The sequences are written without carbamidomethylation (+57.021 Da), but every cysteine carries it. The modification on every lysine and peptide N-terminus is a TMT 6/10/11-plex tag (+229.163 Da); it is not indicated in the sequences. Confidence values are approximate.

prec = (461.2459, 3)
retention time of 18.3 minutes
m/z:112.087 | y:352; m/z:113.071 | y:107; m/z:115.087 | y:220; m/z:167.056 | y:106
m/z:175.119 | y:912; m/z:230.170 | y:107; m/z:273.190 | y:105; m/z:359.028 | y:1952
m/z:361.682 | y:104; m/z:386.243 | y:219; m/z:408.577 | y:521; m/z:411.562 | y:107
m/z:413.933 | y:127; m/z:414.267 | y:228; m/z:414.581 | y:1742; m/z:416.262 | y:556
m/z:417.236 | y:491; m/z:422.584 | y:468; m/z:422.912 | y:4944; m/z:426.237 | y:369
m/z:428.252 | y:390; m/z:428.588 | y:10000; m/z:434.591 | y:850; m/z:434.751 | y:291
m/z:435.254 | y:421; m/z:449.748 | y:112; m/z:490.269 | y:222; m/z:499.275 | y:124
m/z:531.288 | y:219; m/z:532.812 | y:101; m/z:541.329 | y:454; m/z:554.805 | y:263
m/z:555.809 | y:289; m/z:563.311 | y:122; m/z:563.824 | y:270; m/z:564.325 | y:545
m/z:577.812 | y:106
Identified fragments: [(175.119, "y(1)"), (416.262, "y(3)"), (531.288, "y(4)"), (449.748, "y(8)-H3PO4++"), (434.751, "b(6)-H3PO4++"), (428.588, "precursor-H3PO4+++"), (112.087, "imm. R-NH3"), (230.170, "whole tag")]
Top candidate: RAAS[Phospho]RDQLR
ID confidence: 98%
Runners-up: none close
Elemental formula: C50[13C]4H98N20[15N]O19P | Theoretical neutral mass: 1380.7190 Da | Explained intensity: 44% | Bonds covered: 3 of 8 | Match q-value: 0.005 | From protein: Tight junction protein 2 (Tjp2, Q9Z0U1) | Organism: Mus musculus

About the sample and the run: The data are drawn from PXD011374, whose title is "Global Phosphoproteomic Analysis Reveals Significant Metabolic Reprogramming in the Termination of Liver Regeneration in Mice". Sample origin: Mus musculus. Protease used: trypsin. Run on Q Exactive Plus, fragmented with HCD.